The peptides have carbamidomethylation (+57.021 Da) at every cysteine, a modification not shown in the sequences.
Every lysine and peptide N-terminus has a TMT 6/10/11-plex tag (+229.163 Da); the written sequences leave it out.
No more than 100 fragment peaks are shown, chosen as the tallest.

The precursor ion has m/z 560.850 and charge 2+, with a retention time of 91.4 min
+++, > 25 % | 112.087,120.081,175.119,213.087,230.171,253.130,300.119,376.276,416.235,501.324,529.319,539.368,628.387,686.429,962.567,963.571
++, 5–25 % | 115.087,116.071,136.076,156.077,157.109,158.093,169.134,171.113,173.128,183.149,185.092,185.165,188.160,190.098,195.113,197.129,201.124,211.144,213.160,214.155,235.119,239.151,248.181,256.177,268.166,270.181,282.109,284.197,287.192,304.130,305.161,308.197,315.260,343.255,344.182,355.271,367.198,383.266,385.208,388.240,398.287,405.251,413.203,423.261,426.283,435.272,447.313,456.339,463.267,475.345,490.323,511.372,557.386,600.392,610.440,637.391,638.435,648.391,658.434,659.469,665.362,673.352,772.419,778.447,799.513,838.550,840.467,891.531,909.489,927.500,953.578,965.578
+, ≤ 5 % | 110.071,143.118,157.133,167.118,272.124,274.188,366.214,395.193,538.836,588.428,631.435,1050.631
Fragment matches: 175.119 [y1] | 435.272 [y3] | 665.362 [y5] | 778.447 [y6] | 343.255 [b1] | 456.339 [b2] | 557.386 [b3] | 686.429 [b4] | 799.513 [b5] | 157.109 [y1-H2O] | 158.093 [y1-NH3] | 305.161 [y2-NH3] | 315.260 [a1] | 658.434 [a4] | 112.087 [R-NH3 immonium] | 120.081 [F immonium] | 230.171 [intact tag]
Best match: LLTELFR (99%)
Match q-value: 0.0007
Protein match: Putative gluconeogenesis factor (Synpcc7942_0386, Q31RA1)
Residues whose order the peaks leave open: none

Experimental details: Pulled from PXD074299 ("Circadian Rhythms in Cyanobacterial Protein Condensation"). The sample is from Synechococcus elongatus PCC 7942 = FACHB-805. The study asks how the circadian clock controls glycogen metabolism in the cyanobacterium Synechococcus elongatus PCC 7942, focusing on rhythmic condensation of glycogen synthase GlgA. Cells collected at dawn and dusk were separated into insoluble pellet and soluble supernatant fractions, and their proteomes were compared by TMT-labelled quantitative proteomics. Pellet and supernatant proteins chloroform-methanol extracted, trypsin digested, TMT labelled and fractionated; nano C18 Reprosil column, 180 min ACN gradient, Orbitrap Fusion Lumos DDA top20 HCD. Sample conditions: strain: PCC 7942; time: dusk; extract: insoluble pellet fraction. enzyme=trypsin. Peptides were fragmented with HCD and the spectra were recorded on Orbitrap Fusion Lumos.